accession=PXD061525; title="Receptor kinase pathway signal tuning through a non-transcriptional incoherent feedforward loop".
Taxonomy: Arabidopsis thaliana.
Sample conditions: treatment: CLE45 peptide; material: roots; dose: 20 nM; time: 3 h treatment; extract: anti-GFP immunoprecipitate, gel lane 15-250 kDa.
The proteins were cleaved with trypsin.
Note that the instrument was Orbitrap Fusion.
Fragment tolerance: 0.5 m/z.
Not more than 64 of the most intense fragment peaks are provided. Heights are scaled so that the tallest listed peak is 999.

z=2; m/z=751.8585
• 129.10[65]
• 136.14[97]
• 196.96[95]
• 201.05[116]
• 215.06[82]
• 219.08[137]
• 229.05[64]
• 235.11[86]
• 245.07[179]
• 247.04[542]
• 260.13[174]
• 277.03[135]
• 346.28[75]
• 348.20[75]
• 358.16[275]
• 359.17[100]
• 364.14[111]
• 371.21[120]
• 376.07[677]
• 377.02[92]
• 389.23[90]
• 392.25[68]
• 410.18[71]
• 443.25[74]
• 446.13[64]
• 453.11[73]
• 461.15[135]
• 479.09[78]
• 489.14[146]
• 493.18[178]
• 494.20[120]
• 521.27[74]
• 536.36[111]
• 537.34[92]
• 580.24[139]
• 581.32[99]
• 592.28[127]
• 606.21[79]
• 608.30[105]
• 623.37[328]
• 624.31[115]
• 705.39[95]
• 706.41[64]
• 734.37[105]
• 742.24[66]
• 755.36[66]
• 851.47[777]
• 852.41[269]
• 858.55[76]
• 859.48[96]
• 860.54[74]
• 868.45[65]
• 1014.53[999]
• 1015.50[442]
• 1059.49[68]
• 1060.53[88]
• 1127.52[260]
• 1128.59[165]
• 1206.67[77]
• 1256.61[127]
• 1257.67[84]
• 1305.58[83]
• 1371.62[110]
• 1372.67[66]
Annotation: {"260.13": "y2", "389.23": "y3", "536.36": "y4", "623.37": "y5", "851.47": "y7", "1014.53": "y8", "1127.52": "y9", "1256.61": "y10", "1371.62": "y11", "247.04": "b2", "376.07": "b3", "489.14": "b4", "129.10": "y1-H2O", "371.21": "y3-H2O", "606.21": "y5-NH3", "734.37": "y6-H2O", "229.05": "b2-H2O", "358.16": "b3-H2O", "219.08": "a2", "348.20": "a3", "461.15": "a4", "136.14": "imm Y", "377.02": "b3 13C", "624.31": "y5 13C", "852.41": "y7 13C", "1015.50": "y8 13C", "1128.59": "y9 13C", "1257.67": "y10 13C", "1372.67": "y11 13C"}
ID: MDELYVESFEIK
Chance of being right: 99%
Other contenders: none
Modified residues: none
Elemental formula: C68H103N13O23S
Theoretical neutral mass: 1501.7010 Da
Precursor error: +0.9 ppm
Matched intensity: 67%
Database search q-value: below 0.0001
Protein: At3g13230 (At3g13230, Q9LTU6)
Organism: Arabidopsis thaliana
Measured neutral mass: 1501.702 Da
Order taken from the database: V6-E7, I11-K12